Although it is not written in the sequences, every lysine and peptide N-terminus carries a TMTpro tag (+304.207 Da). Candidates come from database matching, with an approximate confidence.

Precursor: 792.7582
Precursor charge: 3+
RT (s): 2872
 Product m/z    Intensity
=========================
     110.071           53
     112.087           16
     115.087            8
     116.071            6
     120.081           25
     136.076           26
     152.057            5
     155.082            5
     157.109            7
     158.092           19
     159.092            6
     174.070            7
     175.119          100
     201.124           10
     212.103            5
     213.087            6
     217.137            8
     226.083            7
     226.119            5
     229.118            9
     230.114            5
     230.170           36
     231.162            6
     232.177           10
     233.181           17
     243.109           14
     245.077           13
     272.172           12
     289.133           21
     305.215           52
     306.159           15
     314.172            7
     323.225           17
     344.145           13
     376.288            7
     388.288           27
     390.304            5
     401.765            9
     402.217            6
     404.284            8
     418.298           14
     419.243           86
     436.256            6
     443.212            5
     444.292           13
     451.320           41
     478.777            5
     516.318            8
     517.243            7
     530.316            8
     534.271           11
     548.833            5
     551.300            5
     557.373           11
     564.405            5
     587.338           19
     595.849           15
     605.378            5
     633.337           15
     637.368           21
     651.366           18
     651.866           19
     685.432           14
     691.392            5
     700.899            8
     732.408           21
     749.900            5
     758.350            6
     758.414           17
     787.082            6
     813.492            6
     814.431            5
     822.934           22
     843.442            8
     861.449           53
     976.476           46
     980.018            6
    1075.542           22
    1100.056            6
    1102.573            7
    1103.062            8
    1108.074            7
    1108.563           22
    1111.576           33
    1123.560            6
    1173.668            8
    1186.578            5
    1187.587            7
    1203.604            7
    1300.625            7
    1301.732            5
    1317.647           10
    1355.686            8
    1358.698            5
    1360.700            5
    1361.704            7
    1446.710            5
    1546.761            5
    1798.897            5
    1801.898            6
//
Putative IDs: {"RLQQTQNQVDEVVDIMR": "99%"}
Modified residues: only the fixed ones
Calculated monoisotopic mass: 2375.2552 Da
Precursor error: -1.0 ppm
Share of listed intensity explained: 56%
Bond coverage: 13 of 16
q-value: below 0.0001
Source protein: Vesicle-associated membrane protein 3 (VAMP3, Q15836)
Taxon: Homo sapiens
Stretches of unproven order: L2-Q4, T5-Q6
Peak assignments: R-NH3 immonium 112.087, y1-H2O 157.109, y1-NH3 158.092, y1 175.119, EV-CO internal 201.124, QT-H2O internal 212.103, EV internal 229.118, QT internal 230.114, b1^2+ 231.162, QN internal 243.109, DE internal 245.077, y2-NH3 289.133, intact tag 305.215, y2 306.159, VVD internal 314.172, VDE internal 344.145, y3-NH3 402.217, y3 419.243, VDEV internal 443.212, y4-NH3 517.243, b6^2+ 530.316, y4 534.271, b2-NH3 557.373, b7^2+ 587.338, y5 633.337, b8^2+ 651.366, b8^2+ M+1 651.866, b3-NH3 685.432, b9^2+ 700.899, y6 732.408, b10-NH3^2+ 749.900, b10^2+ 758.414, parent-NH3^3+ 787.082, b4-NH3 813.492, b11^2+ 822.934, y7-H2O 843.442, y7 861.449, y8 976.476, y9 1075.542, b7 1173.668, y10-NH3 1186.578, y10 1203.604, y11-NH3 1300.625, b8 1301.732, y11 1317.647, y13 1546.761

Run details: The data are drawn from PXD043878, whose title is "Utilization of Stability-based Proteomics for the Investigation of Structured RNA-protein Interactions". The specimen is from Homo sapiens. Sample details: strain: LNCaP; material: nuclear lysate. Proteins were digested with trypsin. Fragmentation by HCD; spectra measured on Orbitrap Exploris 480.